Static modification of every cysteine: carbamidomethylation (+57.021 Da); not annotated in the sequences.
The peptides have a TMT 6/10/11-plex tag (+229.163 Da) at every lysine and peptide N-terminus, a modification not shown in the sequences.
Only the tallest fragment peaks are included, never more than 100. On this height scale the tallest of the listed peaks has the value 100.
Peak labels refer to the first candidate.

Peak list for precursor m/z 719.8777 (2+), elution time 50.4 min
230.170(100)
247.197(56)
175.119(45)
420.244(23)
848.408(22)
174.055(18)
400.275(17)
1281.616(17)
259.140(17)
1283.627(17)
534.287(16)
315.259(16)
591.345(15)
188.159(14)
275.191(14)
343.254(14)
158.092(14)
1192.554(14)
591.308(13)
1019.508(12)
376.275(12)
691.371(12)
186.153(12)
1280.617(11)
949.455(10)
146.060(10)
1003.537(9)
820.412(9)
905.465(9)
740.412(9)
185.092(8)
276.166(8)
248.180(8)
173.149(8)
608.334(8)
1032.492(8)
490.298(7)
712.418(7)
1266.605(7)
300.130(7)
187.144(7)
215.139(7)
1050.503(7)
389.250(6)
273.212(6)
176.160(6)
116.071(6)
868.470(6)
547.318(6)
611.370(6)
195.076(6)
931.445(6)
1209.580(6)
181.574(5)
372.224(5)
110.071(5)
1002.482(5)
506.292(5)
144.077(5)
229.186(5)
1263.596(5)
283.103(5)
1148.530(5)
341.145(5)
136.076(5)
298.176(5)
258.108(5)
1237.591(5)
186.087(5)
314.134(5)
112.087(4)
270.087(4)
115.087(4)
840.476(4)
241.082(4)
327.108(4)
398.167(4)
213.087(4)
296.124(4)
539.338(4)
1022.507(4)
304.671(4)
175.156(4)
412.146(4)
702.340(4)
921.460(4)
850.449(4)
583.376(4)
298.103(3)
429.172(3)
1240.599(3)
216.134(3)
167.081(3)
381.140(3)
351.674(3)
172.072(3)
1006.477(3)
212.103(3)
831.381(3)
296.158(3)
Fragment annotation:
175.119: y1
276.166: y2
389.250: y3
490.298: y4
591.345: y5
905.465: y8
1019.508: y9
420.244: b1
534.287: b2
591.308: b3
848.408: b5
949.455: b6
1050.503: b7
158.092: y1-NH3
259.140: y2-NH3
372.224: y3-NH3
1002.482: y9-NH3
702.340: b4-NH3
831.381: b5-NH3
931.445: b6-H2O
1032.492: b7-H2O
506.292: a2
820.412: a5
921.460: a6
1022.507: a7
300.130: int NGQ
429.172: int NGQE
112.087: imm. R-NH3
230.170: intact tag
Putative peptide: W[Trp->Kynurenin]NGQETTLTR
How sure: 0.90
Elemental formula: C58[13C]4H100N17[15N]O21; Error: -0.5 ppm; Cleavages seen: 8 of 9; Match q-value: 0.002; Protein's organism: Mus musculus; Order taken from the database: Q4-E5

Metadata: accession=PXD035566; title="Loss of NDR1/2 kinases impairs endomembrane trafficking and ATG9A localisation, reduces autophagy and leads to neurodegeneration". The analysed material came from Mus musculus. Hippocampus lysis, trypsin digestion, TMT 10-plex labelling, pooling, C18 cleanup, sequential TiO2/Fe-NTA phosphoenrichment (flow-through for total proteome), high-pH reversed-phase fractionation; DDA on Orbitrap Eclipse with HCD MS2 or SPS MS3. Recorded for this sample: strain: C57BL/6J background; material: hippocampus; time: postnatal day 20; extract: total proteome (phospho-enrichment flow-through), high-pH reversed-phase fraction; tmt mix: 5 control and 5 Ndr1/2 double knockout hippocampi; fraction: high-pH fraction 4. Cleaved with trypsin. These are HCD spectra acquired on Orbitrap Eclipse.